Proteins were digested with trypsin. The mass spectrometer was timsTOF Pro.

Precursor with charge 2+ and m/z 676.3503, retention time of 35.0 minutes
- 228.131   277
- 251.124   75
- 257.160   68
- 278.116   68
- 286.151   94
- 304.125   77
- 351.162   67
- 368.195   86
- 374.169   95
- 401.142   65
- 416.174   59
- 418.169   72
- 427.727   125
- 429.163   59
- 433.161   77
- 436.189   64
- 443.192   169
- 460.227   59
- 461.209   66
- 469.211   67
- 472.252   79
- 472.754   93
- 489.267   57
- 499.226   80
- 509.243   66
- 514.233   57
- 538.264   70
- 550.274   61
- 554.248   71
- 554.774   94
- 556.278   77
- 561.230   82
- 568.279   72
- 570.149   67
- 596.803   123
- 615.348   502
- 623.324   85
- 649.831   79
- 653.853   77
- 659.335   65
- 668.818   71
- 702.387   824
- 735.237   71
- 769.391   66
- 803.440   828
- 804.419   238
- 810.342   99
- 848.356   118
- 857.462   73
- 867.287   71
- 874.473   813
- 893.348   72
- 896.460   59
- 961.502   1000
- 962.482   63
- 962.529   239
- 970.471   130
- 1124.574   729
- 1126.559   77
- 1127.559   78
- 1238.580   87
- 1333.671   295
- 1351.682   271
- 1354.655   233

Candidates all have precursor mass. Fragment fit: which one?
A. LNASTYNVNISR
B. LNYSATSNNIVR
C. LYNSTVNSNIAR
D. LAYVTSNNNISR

Choice B, LNYSATSNNIVR.

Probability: 99%
Peak assignments: b2 (228.131) | y2-NH3 (257.160) | b3-NH3 (374.169) | b4-H2O (460.227) | b4-NH3 (461.209) | y9-H2O^2 (472.252) | y9-H2O^2 13C (472.754) | y5 (615.348) | y6 (702.387) | y7 (803.440) | y8-NH3 (857.462) | y8 (874.473) | y9 (961.502) | y10 (1124.574)